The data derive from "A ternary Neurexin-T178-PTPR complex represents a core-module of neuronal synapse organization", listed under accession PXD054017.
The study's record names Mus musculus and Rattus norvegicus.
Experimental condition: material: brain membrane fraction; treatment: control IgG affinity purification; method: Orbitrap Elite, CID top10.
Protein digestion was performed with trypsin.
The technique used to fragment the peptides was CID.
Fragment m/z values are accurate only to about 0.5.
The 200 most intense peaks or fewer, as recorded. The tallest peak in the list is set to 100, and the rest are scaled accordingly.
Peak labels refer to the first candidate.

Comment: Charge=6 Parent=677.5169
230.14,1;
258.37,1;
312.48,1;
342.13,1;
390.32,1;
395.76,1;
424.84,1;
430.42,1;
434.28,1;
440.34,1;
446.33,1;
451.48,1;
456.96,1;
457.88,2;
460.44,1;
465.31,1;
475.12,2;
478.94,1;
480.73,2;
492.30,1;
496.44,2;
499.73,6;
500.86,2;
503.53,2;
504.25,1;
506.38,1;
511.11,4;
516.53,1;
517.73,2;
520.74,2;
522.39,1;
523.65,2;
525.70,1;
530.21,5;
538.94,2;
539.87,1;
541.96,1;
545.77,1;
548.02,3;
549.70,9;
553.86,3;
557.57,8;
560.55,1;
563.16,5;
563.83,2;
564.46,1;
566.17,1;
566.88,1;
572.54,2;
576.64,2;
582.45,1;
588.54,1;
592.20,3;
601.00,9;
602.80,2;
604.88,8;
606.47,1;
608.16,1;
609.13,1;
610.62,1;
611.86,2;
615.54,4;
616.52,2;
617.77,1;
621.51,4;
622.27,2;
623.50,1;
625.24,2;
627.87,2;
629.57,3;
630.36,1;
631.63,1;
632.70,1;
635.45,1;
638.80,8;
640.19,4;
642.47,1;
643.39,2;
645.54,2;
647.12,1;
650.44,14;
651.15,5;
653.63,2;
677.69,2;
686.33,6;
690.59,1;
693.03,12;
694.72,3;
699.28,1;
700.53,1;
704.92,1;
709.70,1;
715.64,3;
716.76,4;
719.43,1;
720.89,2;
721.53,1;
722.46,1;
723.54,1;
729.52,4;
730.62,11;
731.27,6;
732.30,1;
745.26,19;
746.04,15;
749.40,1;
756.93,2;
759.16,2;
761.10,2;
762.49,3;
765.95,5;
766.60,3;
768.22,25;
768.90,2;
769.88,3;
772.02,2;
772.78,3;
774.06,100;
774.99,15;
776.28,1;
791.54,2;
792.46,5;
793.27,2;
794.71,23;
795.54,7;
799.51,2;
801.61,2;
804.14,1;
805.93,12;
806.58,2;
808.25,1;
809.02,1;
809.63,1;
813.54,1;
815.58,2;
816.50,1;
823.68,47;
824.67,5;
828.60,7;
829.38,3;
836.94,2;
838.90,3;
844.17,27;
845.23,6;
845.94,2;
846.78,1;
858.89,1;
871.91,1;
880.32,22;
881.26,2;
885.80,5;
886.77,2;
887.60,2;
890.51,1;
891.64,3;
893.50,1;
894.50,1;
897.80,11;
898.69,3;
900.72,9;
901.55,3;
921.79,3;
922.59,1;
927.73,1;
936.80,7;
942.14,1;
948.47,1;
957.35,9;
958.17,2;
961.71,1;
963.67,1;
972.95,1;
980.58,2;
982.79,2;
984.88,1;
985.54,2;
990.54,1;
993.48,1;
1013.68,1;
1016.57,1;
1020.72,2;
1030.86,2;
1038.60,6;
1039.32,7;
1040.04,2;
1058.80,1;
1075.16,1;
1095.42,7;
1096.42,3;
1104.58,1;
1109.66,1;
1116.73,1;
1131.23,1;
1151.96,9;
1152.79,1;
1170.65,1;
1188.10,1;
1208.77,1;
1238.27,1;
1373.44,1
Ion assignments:
745.26,y(11) 2+
774.06,y(12) 2+ +G
823.68,y(13) 2+ +V
880.32,y(14) 2+ +L
897.80,y(22) 3+
650.44,b(11) 2+
794.71,b(14) 2+ +AC[Carbamidomethyl]G
900.72,b(16) 2+ +VI
957.35,b(17) 2+ +L
1038.60,b(18) 2+ +Y
693.03,b(18) 3+
730.62,b(19) 3+ +I
1151.96,b(20) 2+ +L
805.93,b(21) 3+ +L
768.22,b(20) 3+ or b(7)-H2O
844.17,b(15) 2+ or y(21) 3+
Peptide: KDPYGKPVDLWAC[Carbamidomethyl]GVILYILLVGYPPFWDEDQHR, firm
Modifications: carbamidomethylation on C13
Cleavages seen: 11 of 33
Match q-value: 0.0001